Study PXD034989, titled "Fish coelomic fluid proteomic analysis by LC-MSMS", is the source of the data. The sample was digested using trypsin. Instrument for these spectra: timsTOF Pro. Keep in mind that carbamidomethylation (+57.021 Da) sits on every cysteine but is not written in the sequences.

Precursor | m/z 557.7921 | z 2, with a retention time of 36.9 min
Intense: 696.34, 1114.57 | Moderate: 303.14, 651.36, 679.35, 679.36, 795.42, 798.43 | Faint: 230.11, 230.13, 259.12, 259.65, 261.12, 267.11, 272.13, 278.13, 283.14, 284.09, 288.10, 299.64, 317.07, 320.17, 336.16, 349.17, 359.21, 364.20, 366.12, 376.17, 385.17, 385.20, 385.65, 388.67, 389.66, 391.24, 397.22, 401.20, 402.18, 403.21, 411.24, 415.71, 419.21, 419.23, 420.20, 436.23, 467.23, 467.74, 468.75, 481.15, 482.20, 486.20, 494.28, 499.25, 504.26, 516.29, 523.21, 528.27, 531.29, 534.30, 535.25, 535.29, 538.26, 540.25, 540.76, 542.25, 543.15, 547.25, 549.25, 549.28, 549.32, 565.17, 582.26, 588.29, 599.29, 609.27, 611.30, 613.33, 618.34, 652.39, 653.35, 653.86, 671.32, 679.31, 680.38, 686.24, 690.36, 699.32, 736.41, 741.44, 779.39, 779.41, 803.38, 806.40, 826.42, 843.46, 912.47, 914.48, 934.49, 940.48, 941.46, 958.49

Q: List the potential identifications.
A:
#1 YRVPYFNR	very strong, 99%

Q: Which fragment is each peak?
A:
- y2-NH3, 272.13
- b2-NH3, 303.14
- b2, 320.17
- a3, 391.24
- y3-NH3, 419.21
- b3, 419.23
- y3, 436.23
- y7-NH3++, 467.74
- b4-NH3, 499.25
- b4, 516.29
- precursor-NH3++, 549.28
- y4-NH3, 582.26
- y4, 599.29
- a5, 651.36
- y5-NH3, 679.31
- b5, 679.35
- y5, 696.34
- y6, 795.42
- a6, 798.43
- b6, 826.42
- y7-NH3, 934.49
- b7, 940.48
- precursor, 1114.57

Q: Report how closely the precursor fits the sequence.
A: The calculated m/z comes out at 557.7933, for an error of -2.1 ppm.

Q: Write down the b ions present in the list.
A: b2, b3, b4, b5, b6 and b7.

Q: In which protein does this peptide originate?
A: NTR domain-containing protein (A0A8K9XWR7, Oncorhynchus mykiss), residues 698 to 705 (other genes whose proteins hold it: 35).